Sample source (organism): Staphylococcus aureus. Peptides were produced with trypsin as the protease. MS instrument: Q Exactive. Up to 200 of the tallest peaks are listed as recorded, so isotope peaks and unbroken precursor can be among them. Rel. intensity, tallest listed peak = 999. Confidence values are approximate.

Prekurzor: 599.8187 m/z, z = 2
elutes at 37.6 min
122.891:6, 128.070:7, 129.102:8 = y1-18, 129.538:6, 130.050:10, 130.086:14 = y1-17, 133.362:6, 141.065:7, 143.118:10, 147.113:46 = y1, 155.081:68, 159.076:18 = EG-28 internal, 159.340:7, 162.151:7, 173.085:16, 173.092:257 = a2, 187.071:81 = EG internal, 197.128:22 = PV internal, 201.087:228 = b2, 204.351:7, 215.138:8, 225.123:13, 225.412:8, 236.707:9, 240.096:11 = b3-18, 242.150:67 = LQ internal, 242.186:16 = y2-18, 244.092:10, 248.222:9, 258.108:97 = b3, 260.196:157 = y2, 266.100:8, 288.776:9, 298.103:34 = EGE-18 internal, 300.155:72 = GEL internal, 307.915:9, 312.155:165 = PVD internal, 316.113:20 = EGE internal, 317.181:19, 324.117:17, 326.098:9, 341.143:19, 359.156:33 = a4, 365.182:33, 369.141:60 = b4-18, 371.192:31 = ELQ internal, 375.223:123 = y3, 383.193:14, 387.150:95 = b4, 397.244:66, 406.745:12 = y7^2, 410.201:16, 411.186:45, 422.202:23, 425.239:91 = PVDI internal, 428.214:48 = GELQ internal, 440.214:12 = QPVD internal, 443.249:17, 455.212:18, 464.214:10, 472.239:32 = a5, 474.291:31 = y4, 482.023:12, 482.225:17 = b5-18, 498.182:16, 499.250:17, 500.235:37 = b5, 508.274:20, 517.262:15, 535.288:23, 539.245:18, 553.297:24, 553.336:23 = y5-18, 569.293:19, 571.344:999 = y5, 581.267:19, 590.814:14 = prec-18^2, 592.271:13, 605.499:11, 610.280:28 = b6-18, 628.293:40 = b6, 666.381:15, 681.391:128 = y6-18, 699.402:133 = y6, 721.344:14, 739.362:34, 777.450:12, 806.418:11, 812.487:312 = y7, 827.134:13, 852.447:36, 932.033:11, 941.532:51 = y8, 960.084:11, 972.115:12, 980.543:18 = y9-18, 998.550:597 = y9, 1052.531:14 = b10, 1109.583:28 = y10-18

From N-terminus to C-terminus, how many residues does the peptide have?
11 amino acid residues.

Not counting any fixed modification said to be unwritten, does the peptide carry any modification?
No.

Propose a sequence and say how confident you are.
AEGELQPVDIK - very high